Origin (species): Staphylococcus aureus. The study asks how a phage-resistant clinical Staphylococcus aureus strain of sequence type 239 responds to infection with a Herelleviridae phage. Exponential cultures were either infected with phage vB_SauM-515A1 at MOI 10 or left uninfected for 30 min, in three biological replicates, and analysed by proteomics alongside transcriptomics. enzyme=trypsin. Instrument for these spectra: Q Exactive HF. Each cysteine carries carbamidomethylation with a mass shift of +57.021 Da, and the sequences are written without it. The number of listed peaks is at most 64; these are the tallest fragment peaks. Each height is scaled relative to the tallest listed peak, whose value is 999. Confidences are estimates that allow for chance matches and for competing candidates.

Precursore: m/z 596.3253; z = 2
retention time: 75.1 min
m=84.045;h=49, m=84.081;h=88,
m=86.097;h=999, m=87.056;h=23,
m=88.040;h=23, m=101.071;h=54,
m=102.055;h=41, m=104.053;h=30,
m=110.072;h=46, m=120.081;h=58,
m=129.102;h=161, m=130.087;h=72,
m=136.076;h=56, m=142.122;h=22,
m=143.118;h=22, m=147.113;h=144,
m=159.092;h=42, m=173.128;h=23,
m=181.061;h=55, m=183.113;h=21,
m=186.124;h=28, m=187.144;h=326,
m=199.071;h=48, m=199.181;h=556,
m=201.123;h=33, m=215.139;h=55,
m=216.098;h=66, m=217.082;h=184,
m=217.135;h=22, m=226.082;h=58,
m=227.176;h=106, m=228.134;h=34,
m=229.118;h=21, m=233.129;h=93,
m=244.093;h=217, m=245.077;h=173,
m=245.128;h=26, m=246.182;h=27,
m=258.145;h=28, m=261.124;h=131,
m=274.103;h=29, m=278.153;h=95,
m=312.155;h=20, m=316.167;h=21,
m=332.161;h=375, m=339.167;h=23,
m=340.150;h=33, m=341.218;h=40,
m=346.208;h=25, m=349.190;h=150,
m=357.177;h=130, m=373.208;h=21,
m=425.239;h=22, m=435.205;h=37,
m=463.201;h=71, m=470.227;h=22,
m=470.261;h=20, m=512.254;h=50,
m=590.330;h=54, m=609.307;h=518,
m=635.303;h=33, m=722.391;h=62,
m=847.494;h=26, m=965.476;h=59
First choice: LINEIPYAMK - confident
Calculated mass: 1190.6369 Da; Error: -0.7 ppm; Explained intensity: 71%; Bond coverage: 8 of 9; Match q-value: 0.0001; Stretches of unproven order: none
Fragment matches:
147.113 → y1+
278.153 → y2+
349.190 → y3+
512.254 → y4+
609.307 → y5+
722.391 → y6+
965.476 → y8+
227.176 → b2+
341.218 → b3+
470.261 → b4+
129.102 → y1-H2O+
130.087 → y1-NH3+
261.124 → y2-NH3+
332.161 → y3-NH3+
199.181 → a2+
216.098 → NE-CO internal
226.082 → NE-H2O internal
228.134 → IN internal
244.093 → NE internal
339.167 → INE-H2O internal
357.177 → INE internal
463.201 → PYAM internal
84.045 → imm(E-H2O)
84.081 → imm(K-NH3)
86.097 → imm(L/I)
87.056 → imm(N)
102.055 → imm(E)
104.053 → imm(M)
136.076 → imm(Y)